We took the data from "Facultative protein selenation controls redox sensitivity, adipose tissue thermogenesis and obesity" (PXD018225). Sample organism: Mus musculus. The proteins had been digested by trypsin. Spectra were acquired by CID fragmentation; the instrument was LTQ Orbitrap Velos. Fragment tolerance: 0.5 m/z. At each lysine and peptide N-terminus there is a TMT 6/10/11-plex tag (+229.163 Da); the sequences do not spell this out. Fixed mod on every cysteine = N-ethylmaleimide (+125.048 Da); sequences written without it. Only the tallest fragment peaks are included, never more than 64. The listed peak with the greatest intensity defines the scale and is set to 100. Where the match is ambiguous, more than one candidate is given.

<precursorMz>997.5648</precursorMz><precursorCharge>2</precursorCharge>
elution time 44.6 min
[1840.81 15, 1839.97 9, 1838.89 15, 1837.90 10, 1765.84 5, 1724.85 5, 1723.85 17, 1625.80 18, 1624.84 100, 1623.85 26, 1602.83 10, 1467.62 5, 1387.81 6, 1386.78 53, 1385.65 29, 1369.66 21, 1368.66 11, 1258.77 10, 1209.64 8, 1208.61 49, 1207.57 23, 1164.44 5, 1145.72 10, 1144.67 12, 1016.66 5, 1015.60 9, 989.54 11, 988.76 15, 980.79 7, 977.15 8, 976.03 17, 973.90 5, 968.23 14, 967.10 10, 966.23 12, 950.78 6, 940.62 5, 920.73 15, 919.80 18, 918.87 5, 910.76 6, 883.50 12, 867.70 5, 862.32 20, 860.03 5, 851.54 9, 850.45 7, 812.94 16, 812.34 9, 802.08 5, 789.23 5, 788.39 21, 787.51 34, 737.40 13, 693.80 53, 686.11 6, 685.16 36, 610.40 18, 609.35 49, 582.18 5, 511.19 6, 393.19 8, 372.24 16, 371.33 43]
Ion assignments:
mz,ion
371.33,y3
372.24,y3 isotope
393.19,b1
609.35,b3
610.40,b3 isotope
693.80,y10^2+
737.40,b4
787.51,y7
788.39,y7 isotope
850.45,b5
862.32,b11^2+
910.76,b12^2+
988.76,p-18^2+
1144.67,y8
1145.72,y8 isotope
1207.57,b6
1368.66,y10-17
1385.65,y10
1623.85,b10
Match: YTDQLKPFGDVPR
Posterior probability: 99%
Elemental formula: C86[13C]8H146N20[15N]2O25
Cleavages seen: 8 of 12
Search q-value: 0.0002
Protein: Glypican-6 (Gpc6, Q9R087)
Position in protein: 193-205
Species: Mus musculus
Measured neutral mass: 1993.115 Da
Residues the ladder does not order: T2-D3, P7-D10